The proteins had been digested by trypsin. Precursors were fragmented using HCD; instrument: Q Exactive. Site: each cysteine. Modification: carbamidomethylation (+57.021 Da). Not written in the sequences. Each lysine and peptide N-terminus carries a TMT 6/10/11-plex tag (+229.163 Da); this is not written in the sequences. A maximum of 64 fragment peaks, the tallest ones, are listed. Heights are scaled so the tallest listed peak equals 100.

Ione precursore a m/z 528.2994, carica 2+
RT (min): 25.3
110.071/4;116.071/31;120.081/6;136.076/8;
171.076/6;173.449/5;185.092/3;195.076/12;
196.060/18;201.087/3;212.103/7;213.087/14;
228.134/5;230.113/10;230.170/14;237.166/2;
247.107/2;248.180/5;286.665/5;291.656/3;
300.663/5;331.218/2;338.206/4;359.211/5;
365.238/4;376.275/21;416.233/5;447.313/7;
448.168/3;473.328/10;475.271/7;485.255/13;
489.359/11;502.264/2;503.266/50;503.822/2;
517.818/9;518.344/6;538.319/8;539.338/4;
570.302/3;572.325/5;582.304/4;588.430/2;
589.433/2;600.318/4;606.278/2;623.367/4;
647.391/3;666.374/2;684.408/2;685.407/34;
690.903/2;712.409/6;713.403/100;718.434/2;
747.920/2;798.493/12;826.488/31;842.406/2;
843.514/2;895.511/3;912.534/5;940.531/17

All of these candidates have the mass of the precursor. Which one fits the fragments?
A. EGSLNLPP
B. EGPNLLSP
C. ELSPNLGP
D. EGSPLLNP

Result: D, EGSPLLNP.

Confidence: high
Assignments: y1 = 116.071, int. SP = 185.092, y2-H2O = 212.103, y2-NH3 = 213.087, int. LN = 228.134, y2 = 230.113, cleaved tag = 230.170, a1 = 331.218, b1 = 359.211, b2 = 416.233, a3 = 475.271, b3-H2O = 485.255, b3 = 503.266, a4 = 572.325, b4-H2O = 582.304, b4 = 600.318, a5 = 685.407, b5 = 713.403, a6 = 798.493, b6 = 826.488, a7 = 912.534, b7 = 940.531